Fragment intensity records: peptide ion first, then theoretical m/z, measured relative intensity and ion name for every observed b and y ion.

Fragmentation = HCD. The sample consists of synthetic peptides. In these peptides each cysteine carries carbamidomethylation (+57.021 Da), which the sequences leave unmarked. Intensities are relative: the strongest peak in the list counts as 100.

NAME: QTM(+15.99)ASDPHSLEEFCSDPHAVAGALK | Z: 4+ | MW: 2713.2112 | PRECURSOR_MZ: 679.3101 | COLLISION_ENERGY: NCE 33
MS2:
147.11 : 31 "y1"
230.11 : 7 "b2"
260.20 : 17 "y2"
331.23 : 1 "y3"
377.15 : 4 "b3"
383.73 : 33 "y8++"
388.26 : 9 "y4"
432.26 : 100 "y9++"
448.19 : 2 "b4"
459.29 : 13 "y5"
533.29 : 6 "y11++"
558.36 : 15 "y6"
629.40 : 43 "y7"
650.24 : 5 "b6"
745.32 : 2 "b13++"
766.46 : 9 "y8"
863.51 : 38 "y9"
978.54 : 5 "y10"
1065.57 : 9 "y11"
END

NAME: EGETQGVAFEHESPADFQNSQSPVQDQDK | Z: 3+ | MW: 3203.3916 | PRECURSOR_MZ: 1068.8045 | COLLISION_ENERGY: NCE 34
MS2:
147.11 : 17 "y1"
187.07 : 22 "b2"
262.14 : 18 "y2"
316.11 : 20 "b3"
390.20 : 22 "y3"
505.23 : 47 "y4"
633.28 : 46 "y5"
701.30 : 21 "b13++"
701.31 : 21 "b7"
829.41 : 100 "y7"
916.44 : 57 "y8"
1131.53 : 24 "y10"
1245.57 : 19 "y11"
1401.59 : 14 "b13"
END

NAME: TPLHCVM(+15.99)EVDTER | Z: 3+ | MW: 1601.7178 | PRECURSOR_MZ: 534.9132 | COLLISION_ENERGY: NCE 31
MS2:
175.12 : 100 "y1"
199.11 : 9 "b2"
304.16 : 15 "y2"
312.19 : 9 "b3"
354.68 : 3 "b6++"
405.21 : 35 "y3"
449.25 : 19 "b4"
520.24 : 73 "y4"
619.30 : 31 "y5"
702.82 : 1 "y11++"
748.35 : 36 "y6"
895.38 : 7 "y7"
994.45 : 4 "y8"
1154.48 : 2 "y9"
END

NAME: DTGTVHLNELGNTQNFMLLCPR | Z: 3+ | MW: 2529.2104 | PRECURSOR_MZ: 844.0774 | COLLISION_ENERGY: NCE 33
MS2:
175.12 : 25 "y1"
217.08 : 10 "b2"
272.17 : 39 "y2"
306.14 : 80 "b6++"
375.15 : 6 "b4"
395.21 : 2 "y6++"
432.20 : 64 "y3"
484.23 : 2 "b9++"
540.77 : 2 "b10++"
545.29 : 68 "y4"
569.28 : 3 "b11++"
611.28 : 22 "b6"
658.37 : 86 "y5"
676.83 : 17 "b13++"
724.36 : 20 "b7"
740.85 : 2 "b14++"
789.41 : 100 "y6"
797.88 : 6 "b15++"
838.41 : 16 "b8"
871.41 : 17 "b16++"
936.48 : 72 "y7"
967.45 : 48 "b9"
1050.52 : 88 "y8"
1080.53 : 37 "b10"
1137.55 : 8 "b11"
1178.56 : 27 "b21++"
1178.58 : 27 "y9"
1251.60 : 22 "b12"
1279.63 : 10 "y10"
1352.64 : 7 "b13"
1393.67 : 3 "y11"
1450.69 : 4 "y12"
1480.70 : 4 "b14"
1594.75 : 2 "b15"
END